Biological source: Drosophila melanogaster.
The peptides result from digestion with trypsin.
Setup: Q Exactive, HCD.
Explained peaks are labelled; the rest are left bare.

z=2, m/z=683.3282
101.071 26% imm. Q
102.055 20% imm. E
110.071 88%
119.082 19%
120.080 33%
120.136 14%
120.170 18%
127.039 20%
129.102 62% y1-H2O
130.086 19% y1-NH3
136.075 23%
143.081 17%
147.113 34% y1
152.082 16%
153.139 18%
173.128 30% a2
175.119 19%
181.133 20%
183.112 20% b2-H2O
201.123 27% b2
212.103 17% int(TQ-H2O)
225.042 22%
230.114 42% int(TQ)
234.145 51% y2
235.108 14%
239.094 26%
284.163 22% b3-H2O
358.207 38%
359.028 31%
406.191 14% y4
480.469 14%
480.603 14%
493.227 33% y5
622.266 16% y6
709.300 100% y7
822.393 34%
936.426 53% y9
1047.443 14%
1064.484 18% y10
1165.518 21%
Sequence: VTTQNISESGDSK (very strong, 99%)
Mods: none
Molecular formula: C54H92N16O25
Precursor mass error: -0.1 ppm
Bonds covered: 9 of 12
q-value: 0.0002
Order not fixed by the main ion series: V1-T2, N5-I6, G10-D11